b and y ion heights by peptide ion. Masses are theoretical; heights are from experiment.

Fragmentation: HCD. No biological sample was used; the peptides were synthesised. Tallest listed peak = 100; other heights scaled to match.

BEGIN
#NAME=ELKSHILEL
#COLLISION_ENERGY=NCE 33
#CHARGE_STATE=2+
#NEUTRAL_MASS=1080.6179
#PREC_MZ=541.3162
m/z, Abund, assignment
132.102, 15, y1
243.134, 100, b2
261.145, 11, y2
298.164, 3, b5^2
354.706, 8, b6^2
374.229, 5, y3
411.248, 6, b7^2
420.253, 2, y7^2
458.261, 2, b4
475.769, 8, b8^2
476.795, 3, y8^2
595.320, 30, b5
624.372, 2, y5
708.404, 32, b6
711.404, 4, y6
821.488, 13, b7
839.499, 13, y7
950.531, 5, b8
END

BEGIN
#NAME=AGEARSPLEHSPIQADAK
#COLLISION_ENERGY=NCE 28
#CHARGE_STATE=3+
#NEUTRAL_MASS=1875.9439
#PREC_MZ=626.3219
m/z, Abund, assignment
147.113, 21, y1
218.150, 57, y2
456.233, 7, b9^2
483.754, 14, y9^2
524.762, 64, b10^2
532.273, 7, y5
568.278, 79, b11^2
616.805, 21, b12^2
673.347, 7, b13^2
737.376, 14, b14^2
742.409, 86, y7
772.894, 14, b15^2
782.416, 21, b8
829.441, 43, y8
830.408, 100, b16^2
865.926, 21, b17^2
874.950, 7, y16^2
911.458, 64, b9
1048.517, 7, b10
1135.549, 14, b11
END

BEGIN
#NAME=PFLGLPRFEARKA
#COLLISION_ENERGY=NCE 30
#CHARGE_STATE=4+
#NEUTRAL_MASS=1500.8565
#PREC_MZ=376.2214
m/z, Abund, assignment
223.148, 4, y4^2
245.128, 7, b2
325.523, 2, y8^3
358.213, 2, b3
374.251, 2, y3
415.234, 6, b4
439.254, 2, y7^2
445.288, 5, y4
487.780, 39, y8^2
528.318, 7, b5
544.322, 6, y9^2
564.814, 4, b10^2
572.833, 100, y10^2
574.331, 3, y5
629.375, 26, y11^2
721.399, 3, y6
END

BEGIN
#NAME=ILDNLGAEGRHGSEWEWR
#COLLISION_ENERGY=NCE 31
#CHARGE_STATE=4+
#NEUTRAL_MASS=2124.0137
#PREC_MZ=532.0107
m/z, Abund, assignment
175.119, 5, y1
227.175, 8, b2
342.202, 2, b3
361.198, 13, y2
456.245, 5, b4
490.241, 4, y3
500.564, 1, y12^3
519.571, 4, y13^3
543.741, 1, y8^2
557.266, 5, y14^3
595.280, 4, y15^3
633.622, 10, y16^3
650.302, 18, y10^2
671.317, 10, y17^3
676.320, 5, y4
714.824, 18, y11^2
750.342, 19, y12^2
778.853, 100, y13^2
805.363, 2, y5
835.395, 20, y14^2
892.395, 12, y6
949.930, 7, y16^2
1086.475, 2, y8
END

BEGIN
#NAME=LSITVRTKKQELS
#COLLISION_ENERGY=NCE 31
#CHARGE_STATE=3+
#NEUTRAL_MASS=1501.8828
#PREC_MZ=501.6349
m/z, Abund, assignment
106.050, 5, y1
201.123, 16, b2
219.134, 2, y2
476.235, 2, y4
544.825, 4, y9^2
595.349, 32, y10^2
604.330, 2, y5
642.885, 38, b11^2
651.891, 58, y11^2
695.407, 100, y12^2
699.427, 4, b12^2
END

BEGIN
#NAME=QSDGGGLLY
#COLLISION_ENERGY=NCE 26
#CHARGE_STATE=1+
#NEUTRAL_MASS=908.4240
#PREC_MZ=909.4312
m/z, Abund, assignment
216.098, 7, b2
295.165, 14, y2
331.125, 7, b3
388.146, 7, b4
408.249, 5, y3
445.168, 11, b5
502.189, 20, b6
579.314, 5, y6
615.273, 100, b7
694.341, 14, y7
728.357, 95, b8
781.373, 7, y8
END

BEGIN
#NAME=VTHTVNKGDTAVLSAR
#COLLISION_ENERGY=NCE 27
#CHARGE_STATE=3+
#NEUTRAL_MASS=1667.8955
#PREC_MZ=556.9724
m/z, Abund, assignment
201.123, 15, b2
333.188, 20, y3
338.182, 25, b3
439.230, 10, b4
446.272, 55, y4
476.746, 20, b9^2
509.288, 10, y10^2
527.270, 15, b10^2
545.341, 50, y5
562.788, 30, b11^2
566.309, 20, y11^2
612.323, 20, b12^2
615.844, 30, y12^2
616.378, 35, y6
652.341, 5, b6
666.367, 100, y13^2
717.425, 25, y7
734.897, 55, y14^2
785.421, 10, y15^2
832.452, 10, y8
889.474, 20, y9
END

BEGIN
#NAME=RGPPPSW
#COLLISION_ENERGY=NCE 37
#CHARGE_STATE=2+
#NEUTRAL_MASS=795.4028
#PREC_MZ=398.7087
m/z, Abund, assignment
204.621, 6, b4^2
205.097, 31, y1
214.130, 100, b2
292.129, 12, y2
296.664, 1, b6^2
311.183, 92, b3
389.182, 14, y3
408.235, 18, b4
486.235, 4, y4
505.288, 2, b5
592.320, 38, b6
END